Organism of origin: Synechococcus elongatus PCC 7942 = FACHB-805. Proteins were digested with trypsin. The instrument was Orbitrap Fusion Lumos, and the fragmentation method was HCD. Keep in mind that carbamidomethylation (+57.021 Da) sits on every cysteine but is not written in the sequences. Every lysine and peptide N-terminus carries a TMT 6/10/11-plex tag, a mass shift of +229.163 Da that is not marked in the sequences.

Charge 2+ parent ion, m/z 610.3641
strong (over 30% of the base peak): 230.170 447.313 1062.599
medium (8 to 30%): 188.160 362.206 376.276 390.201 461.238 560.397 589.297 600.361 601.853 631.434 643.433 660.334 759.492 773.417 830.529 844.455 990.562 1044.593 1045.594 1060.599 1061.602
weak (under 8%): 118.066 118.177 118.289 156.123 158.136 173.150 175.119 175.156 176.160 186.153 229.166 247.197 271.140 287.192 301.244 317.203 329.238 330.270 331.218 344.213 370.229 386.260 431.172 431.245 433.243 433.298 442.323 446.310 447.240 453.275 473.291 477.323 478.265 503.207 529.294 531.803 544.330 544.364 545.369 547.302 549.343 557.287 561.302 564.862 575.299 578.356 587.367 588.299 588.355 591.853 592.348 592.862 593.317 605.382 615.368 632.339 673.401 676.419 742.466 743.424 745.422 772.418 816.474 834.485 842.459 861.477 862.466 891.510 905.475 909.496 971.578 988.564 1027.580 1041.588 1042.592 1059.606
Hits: {"CAQAIAK": "99%"}
Mods: only the fixed ones
Molecular formula: C47[13C]8H96N12[15N]2O14S
Bonds covered: 6 of 6
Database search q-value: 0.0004
Species: Synechococcus elongatus
Observed mass: 1218.714 Da
Order not fixed by the main ion series: none
Peak labels: 230.170 -> tag ion, 271.140 -> int. AQA, 362.206 -> a1, 376.276 -> y1, 390.201 -> b1, 433.243 -> a2, 447.313 -> y2, 461.238 -> b2, 560.397 -> y3, 561.302 -> a3, 589.297 -> b3, 601.853 -> prec-17^2, 631.434 -> y4, 632.339 -> a4, 660.334 -> b4, 742.466 -> y5-17, 745.422 -> a5, 759.492 -> y5, 773.417 -> b5, 830.529 -> y6, 844.455 -> b6